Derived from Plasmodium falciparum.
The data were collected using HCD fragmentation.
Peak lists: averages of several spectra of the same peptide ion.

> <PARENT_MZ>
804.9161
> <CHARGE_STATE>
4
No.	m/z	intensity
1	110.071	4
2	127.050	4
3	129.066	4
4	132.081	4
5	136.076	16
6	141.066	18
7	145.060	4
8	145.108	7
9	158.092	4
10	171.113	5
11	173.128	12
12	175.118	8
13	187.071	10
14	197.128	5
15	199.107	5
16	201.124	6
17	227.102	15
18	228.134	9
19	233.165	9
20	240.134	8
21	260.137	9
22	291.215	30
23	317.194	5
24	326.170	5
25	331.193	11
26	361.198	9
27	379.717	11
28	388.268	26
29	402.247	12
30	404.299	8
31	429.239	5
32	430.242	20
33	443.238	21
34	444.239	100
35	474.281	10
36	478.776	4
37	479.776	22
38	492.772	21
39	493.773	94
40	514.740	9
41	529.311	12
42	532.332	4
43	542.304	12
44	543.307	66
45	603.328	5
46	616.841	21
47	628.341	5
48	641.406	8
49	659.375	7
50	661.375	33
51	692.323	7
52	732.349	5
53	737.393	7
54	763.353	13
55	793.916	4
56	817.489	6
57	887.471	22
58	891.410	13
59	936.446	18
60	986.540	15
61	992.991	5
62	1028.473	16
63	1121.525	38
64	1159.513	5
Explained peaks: y1 +R at 175.118, y2 +W at 361.198, y3 +I at 474.281, y4 +E at 603.328, y5 +C[Carbamidomethyl] at 763.353, y6 +Q at 891.410, y7 +H at 1028.473, y7^2 at 514.740, y8 +M at 1159.513, y15^2 at 936.446, y16^2 +I at 992.991, b1 +[iTRAQ4plex]-D at 260.137, b2 +K[iTRAQ4plex] at 532.332, b3 +E at 661.375, b3^2 at 331.193, b4^2 +P at 379.717, b5 +E at 887.471, b5^2 at 444.239, b6 +V at 986.540, b6^2 at 493.773, b7^2 +V at 543.307, b8^2 +F at 616.841, y1-17 at 158.092, y10-17^2 at 692.323, b12-18^2 at 793.916, internal IG at 171.113, internal SL-28 at 173.128, internal EP-28 at 199.107, internal SL at 201.124, internal EP at 227.102, internal VQ at 228.134, internal PEV at 326.170, internal K[iTRAQ4plex]E at 402.247, internal K[iTRAQ4plex]EPE at 628.341, imm(H) at 110.071, whole tag at 145.108
Best hit: [iTRAQ4plex]-DK[iTRAQ4plex]EPEVVFIGDSLVQLMHQC[Carbamidomethyl]EIWR (prob. 99%)
PTMs: an iTRAQ 4-plex tag on the N-terminus, an iTRAQ 4-plex tag on K2 and carbamidomethylation on C20; Calculated mass: 3215.6351 Da; Order taken from the database: G10-L16